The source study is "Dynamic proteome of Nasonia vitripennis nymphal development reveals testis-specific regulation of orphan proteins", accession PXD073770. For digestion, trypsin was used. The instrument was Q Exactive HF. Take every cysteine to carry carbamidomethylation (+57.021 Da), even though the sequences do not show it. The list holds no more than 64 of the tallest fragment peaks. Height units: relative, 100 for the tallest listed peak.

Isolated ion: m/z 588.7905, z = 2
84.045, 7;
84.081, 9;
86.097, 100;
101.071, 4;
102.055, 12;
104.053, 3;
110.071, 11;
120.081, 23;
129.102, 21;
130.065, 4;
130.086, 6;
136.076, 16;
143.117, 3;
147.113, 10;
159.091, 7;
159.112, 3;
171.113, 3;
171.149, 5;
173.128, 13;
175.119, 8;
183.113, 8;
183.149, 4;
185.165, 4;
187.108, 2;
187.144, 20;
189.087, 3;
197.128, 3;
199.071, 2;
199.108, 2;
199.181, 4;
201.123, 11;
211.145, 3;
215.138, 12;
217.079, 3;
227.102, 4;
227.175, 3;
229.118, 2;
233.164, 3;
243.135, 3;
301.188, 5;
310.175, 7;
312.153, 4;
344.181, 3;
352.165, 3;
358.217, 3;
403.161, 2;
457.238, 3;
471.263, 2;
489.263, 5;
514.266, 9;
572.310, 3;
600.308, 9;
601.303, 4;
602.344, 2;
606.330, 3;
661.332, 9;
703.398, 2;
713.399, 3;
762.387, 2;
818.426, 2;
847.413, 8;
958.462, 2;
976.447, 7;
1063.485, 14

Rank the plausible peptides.
ISEWFGFYK
Chance of being right: 99%

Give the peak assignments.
{"86.10": "imm L/I", "120.08": "imm F", "129.10": "y1-H2O", "136.08": "imm Y", "1063.49": "y8", "173.13": "a2", "102.06": "imm E", "201.12": "b2", "147.11": "y1", "514.27": "y4", "661.33": "y5", "84.08": "imm K-NH3", "847.41": "y6", "183.11": "b2-H2O", "159.09": "imm W", "976.45": "y7", "84.05": "imm E-H2O", "310.18": "y2", "130.09": "y1-NH3", "312.15": "b3-H2O", "457.24": "y3", "352.17": "int(FGF)", "403.16": "int(SEW)"}